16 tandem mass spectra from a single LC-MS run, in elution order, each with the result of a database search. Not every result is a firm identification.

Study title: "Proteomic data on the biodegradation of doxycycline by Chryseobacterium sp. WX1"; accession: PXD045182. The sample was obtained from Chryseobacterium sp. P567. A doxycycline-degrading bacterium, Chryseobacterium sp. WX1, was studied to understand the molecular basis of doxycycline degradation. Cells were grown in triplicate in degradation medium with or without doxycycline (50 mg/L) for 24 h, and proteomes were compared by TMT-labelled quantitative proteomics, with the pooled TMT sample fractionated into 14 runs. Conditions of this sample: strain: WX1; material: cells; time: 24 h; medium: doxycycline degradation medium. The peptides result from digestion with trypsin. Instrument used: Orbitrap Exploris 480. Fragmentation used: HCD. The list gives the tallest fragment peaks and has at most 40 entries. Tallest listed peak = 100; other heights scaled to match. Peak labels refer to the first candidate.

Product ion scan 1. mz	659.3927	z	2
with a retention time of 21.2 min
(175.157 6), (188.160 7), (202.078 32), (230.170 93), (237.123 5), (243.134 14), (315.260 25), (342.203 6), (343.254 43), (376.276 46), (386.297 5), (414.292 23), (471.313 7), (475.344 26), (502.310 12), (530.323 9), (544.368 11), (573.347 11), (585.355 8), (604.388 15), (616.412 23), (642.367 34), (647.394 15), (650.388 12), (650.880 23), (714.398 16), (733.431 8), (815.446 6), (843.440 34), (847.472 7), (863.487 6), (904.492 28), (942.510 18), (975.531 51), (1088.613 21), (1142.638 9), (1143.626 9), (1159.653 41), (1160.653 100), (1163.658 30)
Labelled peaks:
ion	m/z
y1	376.276
y2	475.344
y3	604.388
y4	733.431
y5	847.472
y6	904.492
y7	975.531
b1	343.254
b2	414.292
b3	471.313
b4	585.355
b5	714.398
b6	843.440
b7	942.510
a1	315.260
a2	386.297
a6	815.446
parent-H2O^2+	650.388
parent-NH3^2+	650.880
tag ion	230.170
Leading candidate: (tmt)-LAGNEEVK(tmt)
ID confidence: confident
Error: +0.2 ppm
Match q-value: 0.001

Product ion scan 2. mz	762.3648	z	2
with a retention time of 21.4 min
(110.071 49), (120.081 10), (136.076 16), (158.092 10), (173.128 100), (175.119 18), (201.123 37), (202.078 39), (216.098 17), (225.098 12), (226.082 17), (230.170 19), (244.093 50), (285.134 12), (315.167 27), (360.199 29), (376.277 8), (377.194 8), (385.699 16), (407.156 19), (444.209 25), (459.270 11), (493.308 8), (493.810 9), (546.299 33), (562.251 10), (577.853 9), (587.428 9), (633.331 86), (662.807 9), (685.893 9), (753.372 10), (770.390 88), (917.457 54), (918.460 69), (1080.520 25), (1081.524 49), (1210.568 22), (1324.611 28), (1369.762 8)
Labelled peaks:
ion	m/z
y1	175.119
y4	360.199
y5	459.270
y6	546.299
y7	633.331
y8	770.390
y8^2+	385.699
y9	917.457
y10	1080.520
b2	201.123
b3	315.167
b4	444.209
y1-NH3	158.092
a2	173.128
internal NE-CO	216.098
internal HS	225.098
internal NE-H2O	226.082
internal NE	244.093
internal FH	285.134
internal NEY	407.156
imm(H)	110.071
imm(F)	120.081
imm(Y)	136.076
Leading candidate: SLNEYFHSSVGAGR
ID confidence: confident
Error: -0.9 ppm
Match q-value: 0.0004
Protein: VWA domain-containing protein (EU348_11680, A0A411DND8)
Residues: 582-595

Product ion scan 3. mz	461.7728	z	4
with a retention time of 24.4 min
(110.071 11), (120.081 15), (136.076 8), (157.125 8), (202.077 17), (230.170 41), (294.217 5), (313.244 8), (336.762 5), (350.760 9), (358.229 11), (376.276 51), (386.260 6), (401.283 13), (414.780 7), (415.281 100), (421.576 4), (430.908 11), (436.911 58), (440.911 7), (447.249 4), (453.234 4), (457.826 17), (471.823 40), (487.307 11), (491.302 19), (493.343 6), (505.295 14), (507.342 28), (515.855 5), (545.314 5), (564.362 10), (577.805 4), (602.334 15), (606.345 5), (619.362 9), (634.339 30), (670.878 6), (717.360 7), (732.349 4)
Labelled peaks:
ion	m/z
y1	376.276
y2	487.307
y3	602.334
y4	717.360
b1^2+	294.217
b2^2+	350.760
b3^2+	415.281
b4^2+	471.823
b5^2+	507.342
b6^2+	564.362
b8-NH3^2+	670.878
tag ion	230.170
Leading candidate: (tmt)-K(tmt)IEIANDDE(-h2o)K(tmt)
ID confidence: tentative
Lower-ranked matches: (tmt)-K(tmt)IEIANDD(-h2o)EK(tmt) (doubtful)
Protein: Peptide chain release factor 2 (prfB, A0A5R9PND7)
Residues: 27-36

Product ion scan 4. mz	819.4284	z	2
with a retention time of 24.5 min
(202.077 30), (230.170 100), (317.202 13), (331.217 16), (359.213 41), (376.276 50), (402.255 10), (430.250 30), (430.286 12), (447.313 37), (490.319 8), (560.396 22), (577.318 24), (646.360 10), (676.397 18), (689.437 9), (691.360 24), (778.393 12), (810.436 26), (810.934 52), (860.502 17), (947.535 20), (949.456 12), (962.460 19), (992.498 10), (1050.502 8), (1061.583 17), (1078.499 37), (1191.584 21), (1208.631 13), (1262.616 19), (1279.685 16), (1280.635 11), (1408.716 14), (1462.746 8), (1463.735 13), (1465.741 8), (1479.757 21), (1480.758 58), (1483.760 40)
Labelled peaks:
ion	m/z
y1	376.276
y2	490.319
y3	676.397
y7	992.498
b1	317.202
b2	430.286
b4	646.360
b8	962.460
tag ion	230.170
Leading candidate: (tmt)-SISEGGSDWNK(tmt)
ID confidence: confident
Error: -2.4 ppm
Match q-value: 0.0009

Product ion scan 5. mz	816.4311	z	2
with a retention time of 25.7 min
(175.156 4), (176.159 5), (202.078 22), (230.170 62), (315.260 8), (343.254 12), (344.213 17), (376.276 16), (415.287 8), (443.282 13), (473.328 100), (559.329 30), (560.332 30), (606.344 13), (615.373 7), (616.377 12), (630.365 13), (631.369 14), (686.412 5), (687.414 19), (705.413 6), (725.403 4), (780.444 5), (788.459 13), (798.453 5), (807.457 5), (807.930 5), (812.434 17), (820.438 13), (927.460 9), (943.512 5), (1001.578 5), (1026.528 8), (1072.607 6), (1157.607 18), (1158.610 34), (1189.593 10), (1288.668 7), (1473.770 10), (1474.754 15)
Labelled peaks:
ion	m/z
y1	376.276
y4	725.403
y5	812.434
y6	927.460
y7	1026.528
y8	1189.593
y9	1288.668
b1	344.213
b2	443.282
b3	606.344
b4	705.413
b5	820.438
a2	415.287
parent-NH3^2+	807.930
tag ion	230.170
Leading candidate: (tmt)-NVYVDSYGEK(tmt)
ID confidence: fairly confident
Error: -8.1 ppm
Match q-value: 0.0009

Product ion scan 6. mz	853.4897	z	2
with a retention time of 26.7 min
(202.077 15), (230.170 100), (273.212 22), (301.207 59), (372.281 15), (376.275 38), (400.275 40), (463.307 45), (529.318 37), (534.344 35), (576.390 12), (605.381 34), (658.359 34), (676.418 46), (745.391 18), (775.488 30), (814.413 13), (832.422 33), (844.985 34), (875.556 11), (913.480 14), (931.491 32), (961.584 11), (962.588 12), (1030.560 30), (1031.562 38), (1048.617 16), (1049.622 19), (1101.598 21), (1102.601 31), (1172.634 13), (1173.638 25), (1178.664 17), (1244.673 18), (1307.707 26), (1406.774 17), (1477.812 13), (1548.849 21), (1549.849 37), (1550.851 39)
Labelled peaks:
ion	m/z
y1	376.275
y2	463.307
y3	534.344
y4	605.381
y5	676.418
y6	775.488
y8	961.584
y9	1048.617
b1	301.207
b2	400.275
b3	529.318
b4	658.359
b5	745.391
b6	832.422
b7	931.491
b8	1030.560
b9	1101.598
b10	1172.634
b6-H2O	814.413
b7-H2O	913.480
a1	273.212
a2	372.281
tag ion	230.170
y8 iso1	962.588
b8 iso1	1031.562
y9 iso1	1049.622
Leading candidate: (tmt)-AVEESSVVAAASK(tmt)
ID confidence: confident
Error: -0.9 ppm
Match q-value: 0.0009

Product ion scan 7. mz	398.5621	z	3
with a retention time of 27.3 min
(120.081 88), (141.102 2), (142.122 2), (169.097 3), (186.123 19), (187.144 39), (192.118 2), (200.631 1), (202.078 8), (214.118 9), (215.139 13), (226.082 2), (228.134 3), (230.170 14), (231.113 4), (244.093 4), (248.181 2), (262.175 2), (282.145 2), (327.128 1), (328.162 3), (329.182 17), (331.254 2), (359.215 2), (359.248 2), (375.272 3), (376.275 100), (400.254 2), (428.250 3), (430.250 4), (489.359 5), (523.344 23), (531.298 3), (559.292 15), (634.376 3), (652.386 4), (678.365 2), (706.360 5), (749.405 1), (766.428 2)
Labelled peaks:
ion	m/z
y1	376.275
y2	523.344
y2^2+	262.175
y3	652.386
y4	766.428
b2	215.139
b3	329.182
b4	428.250
y1-NH3	359.248
y3-H2O	634.376
y4-NH3	749.405
a2	187.144
a4	400.254
internal NV-CO	186.123
internal NV	214.118
internal NE-H2O	226.082
internal IN	228.134
internal NE	244.093
internal NVN	328.162
imm(F)	120.081
tag ion	230.170
Leading candidate: TINVNEFK(tmt)
ID confidence: confident
Error: -0.8 ppm
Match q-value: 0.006

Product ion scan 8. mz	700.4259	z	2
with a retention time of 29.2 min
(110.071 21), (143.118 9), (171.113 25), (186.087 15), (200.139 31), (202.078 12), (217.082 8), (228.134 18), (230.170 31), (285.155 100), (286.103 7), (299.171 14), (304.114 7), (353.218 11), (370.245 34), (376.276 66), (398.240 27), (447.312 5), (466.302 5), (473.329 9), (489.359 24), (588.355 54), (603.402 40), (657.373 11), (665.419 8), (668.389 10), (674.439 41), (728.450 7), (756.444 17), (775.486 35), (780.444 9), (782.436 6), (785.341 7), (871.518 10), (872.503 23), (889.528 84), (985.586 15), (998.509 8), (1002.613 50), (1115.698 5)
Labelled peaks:
ion	m/z
y1	376.276
y2	489.359
y3	603.402
y4	674.439
y5	775.486
y6	889.528
y7	1002.613
y8	1115.698
b2	171.113
b3	285.155
b4	398.240
y6-H2O	871.518
y6-NH3	872.503
y7-NH3	985.586
a2	143.118
a4	370.245
internal AN	186.087
internal NI-CO	200.139
internal NI	228.134
internal ANI	299.171
tag ion	230.170
Leading candidate: VANIINTANLK(tmt)
ID confidence: confident
Error: -1.8 ppm
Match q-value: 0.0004
Protein: S9 family peptidase (EU348_13910, A0A411DPE0)
Residues: 431-441

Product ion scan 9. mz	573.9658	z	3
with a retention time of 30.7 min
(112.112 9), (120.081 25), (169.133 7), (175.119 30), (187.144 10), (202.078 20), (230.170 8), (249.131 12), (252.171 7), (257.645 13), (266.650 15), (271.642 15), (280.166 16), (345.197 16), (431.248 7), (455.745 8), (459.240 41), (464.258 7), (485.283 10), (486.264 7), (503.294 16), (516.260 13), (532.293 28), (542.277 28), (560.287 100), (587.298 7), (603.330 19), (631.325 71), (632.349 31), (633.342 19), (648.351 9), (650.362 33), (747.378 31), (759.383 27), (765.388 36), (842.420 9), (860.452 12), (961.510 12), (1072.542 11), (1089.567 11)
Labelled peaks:
ion	m/z
y1	175.119
y4	503.294
y5	650.362
y6	765.388
y8	961.510
y9	1089.567
b1	345.197
b2	459.240
b3	560.287
b4	631.325
b5	759.383
b6	842.420
y4-H2O	485.283
y4-NH3	486.264
y5-H2O	632.349
y6-H2O	747.378
y9-NH3	1072.542
b3-H2O	542.277
a2	431.248
a3	532.293
a4	603.330
parent^2+	860.452
imm(F)	120.081
tag ion	230.170
Leading candidate: (tmt)-DNTAQT(-h2o)LDFNTLR
ID confidence: tentative
Lower-ranked matches: (tmt)-DNTAQTLD(-h2o)FNTLR (doubtful)

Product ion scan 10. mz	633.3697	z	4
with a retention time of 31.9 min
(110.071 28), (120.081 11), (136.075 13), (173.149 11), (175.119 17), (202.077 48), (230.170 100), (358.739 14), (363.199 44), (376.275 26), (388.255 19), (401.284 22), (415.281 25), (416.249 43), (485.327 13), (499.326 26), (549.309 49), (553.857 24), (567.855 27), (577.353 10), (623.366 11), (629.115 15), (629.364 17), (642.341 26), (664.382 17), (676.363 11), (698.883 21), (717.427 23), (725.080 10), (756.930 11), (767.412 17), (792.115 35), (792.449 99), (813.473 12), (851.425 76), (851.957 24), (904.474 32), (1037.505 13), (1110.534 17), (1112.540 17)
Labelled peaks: none made
Leading candidate: none found

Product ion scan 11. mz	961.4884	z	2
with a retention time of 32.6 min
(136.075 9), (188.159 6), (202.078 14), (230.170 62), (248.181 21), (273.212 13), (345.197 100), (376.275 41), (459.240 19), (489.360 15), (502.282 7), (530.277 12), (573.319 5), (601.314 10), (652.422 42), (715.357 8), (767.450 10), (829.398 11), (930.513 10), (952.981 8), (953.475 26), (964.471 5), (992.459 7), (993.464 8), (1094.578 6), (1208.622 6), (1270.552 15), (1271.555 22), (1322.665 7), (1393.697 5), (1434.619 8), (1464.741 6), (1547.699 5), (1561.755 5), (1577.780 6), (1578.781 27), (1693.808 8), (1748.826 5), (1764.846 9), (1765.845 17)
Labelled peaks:
ion	m/z
y1	376.275
y2	489.360
y3	652.422
y4	767.450
y5	930.513
y11	1577.780
b1	345.197
b2	459.240
b3	530.277
b4	601.314
b5	715.357
b6	829.398
b7	992.459
b9	1270.552
a3	502.282
a4	573.319
a7	964.471
parent-NH3^2+	952.981
imm(Y)	136.075
tag ion	230.170
b7 iso1	993.464
b9 iso1	1271.555
Leading candidate: (tmt)-N(deam)NAANNYYDYLK(tmt)
ID confidence: confident
Error: -0.0 ppm
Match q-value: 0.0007

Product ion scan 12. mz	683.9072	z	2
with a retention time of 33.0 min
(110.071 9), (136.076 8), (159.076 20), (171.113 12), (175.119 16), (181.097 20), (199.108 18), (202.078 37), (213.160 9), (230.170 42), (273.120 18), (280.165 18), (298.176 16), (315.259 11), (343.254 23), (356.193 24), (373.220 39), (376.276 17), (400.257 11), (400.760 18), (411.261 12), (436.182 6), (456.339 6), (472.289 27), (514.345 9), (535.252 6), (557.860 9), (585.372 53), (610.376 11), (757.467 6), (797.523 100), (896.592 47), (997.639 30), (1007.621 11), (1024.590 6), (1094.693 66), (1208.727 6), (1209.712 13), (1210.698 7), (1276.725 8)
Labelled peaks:
ion	m/z
y1	175.119
y3	373.220
y4	472.289
y5	585.372
y7	797.523
y8	896.592
y9	997.639
y10	1094.693
y11	1208.727
b2	159.076
b3	273.120
y3-NH3	356.193
internal PT-CO	171.113
internal PT-H2O	181.097
internal PT	199.108
internal VL	213.160
internal PTV-H2O	280.165
internal PTV	298.176
internal PTVL	411.261
Leading candidate: TGNPTVLVLVPTR
ID confidence: confident
Error: +1.4 ppm
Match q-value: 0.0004

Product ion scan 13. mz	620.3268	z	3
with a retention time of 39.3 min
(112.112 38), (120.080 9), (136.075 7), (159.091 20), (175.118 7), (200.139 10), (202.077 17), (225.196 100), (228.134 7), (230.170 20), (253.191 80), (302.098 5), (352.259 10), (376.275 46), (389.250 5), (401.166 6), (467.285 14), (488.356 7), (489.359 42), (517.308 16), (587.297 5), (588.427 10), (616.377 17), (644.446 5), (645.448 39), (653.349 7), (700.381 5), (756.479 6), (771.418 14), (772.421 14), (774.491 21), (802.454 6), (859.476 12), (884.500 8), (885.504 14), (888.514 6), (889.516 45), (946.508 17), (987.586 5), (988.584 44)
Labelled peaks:
ion	m/z
y1	175.118
y3	389.250
y4	517.308
y5	616.377
y6	802.454
y7	859.476
y8	946.508
b2	228.134
a2	200.139
imm(W)	159.091
Leading candidate: NLNEEVTLSGWVQTIR
ID confidence: confident
Error: +0.1 ppm
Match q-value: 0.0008

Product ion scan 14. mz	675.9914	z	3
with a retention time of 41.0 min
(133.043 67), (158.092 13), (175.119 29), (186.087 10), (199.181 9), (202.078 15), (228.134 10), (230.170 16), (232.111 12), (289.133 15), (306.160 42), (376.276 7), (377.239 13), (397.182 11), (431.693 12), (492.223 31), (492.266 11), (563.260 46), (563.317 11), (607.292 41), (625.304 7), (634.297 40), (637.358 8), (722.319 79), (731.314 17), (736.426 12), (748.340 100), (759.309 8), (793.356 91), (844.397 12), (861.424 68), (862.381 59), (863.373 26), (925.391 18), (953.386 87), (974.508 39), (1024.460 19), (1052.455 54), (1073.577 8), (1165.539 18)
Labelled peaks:
ion	m/z
y1	175.119
y2	306.160
y4	492.223
y5	563.260
y6	634.297
y7	748.340
y8	861.424
y9	974.508
y10	1073.577
b1	377.239
b2	492.266
b3	607.292
b4	722.319
b5	793.356
b6	953.386
b7	1052.455
b8	1165.539
y1-NH3	158.092
y2-NH3	289.133
y7-NH3	731.314
y8-NH3	844.397
a6	925.391
a7	1024.460
internal NA	186.087
internal LN	228.134
imm(C(cam))	133.043
tag ion	230.170
Leading candidate: (tmt)-FDDN(deam)AC(cam)VLLNAAGEMR
ID confidence: confident
Error: +1.2 ppm
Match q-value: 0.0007
Protein: Large ribosomal subunit protein uL14 (rplN, A0A1Z3W7C2)
Residues: 79-94

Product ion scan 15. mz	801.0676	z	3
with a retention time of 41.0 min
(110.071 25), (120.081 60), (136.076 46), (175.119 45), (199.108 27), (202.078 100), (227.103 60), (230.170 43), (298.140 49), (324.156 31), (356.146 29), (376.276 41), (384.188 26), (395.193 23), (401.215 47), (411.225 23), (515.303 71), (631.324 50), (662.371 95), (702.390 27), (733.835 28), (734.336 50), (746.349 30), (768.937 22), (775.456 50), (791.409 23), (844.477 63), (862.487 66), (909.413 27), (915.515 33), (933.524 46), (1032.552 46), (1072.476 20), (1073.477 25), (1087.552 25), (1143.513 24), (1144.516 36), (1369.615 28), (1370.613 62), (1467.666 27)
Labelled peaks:
ion	m/z
y1	175.119
y3	401.215
y5	631.324
y6	746.349
y7	909.413
y8	1072.476
y9	1143.513
y11	1369.615
y12^2+	733.835
b3	515.303
b4	662.371
b5	775.456
b6	862.487
b7	933.524
y3-NH3	384.188
b6-H2O	844.477
b7-H2O	915.515
internal PE-CO	199.108
internal PE	227.103
internal PEA	298.140
internal PPE	324.156
internal APPE	395.193
imm(F)	120.081
imm(Y)	136.076
tag ion	230.170
y12^2+ iso1	734.336
y8 iso1	1073.477
y9 iso1	1144.516
y11 iso1	1370.613
Leading candidate: (tmt)-GVEFLSAPPEAYYDMVPER with an M+2 precursor
ID confidence: confident

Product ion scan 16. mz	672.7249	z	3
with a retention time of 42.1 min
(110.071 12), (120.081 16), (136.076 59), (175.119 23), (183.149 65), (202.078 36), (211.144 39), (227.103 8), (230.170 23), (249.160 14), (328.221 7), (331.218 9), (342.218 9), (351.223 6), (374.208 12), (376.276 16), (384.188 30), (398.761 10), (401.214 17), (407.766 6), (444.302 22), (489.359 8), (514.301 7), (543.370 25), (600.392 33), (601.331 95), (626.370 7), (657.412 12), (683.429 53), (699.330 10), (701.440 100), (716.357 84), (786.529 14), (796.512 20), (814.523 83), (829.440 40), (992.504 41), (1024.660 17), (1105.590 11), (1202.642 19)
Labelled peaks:
ion	m/z
y1	175.119
y3	401.214
y4	514.301
y5	601.331
y6	716.357
y7	829.440
y8	992.504
y9	1105.590
y10	1202.642
b1	331.218
b2	444.302
b3	543.370
b4	600.392
b5	701.440
b6	814.523
b8	1024.660
y3-NH3	384.188
y6-NH3	699.330
b5-H2O	683.429
b6-H2O	796.512
a6	786.529
internal LP-CO	183.149
internal LP	211.144
internal PE	227.103
internal PIY	374.208
imm(Y)	136.076
tag ion	230.170
Leading candidate: (tmt)-TLVGTLPIYLN(deam)SLPER
ID confidence: confident
Error: +1.1 ppm
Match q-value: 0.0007
Protein: Protein translocase subunit SecA (secA, A0A0N0ZUG3)
Residues: 200-215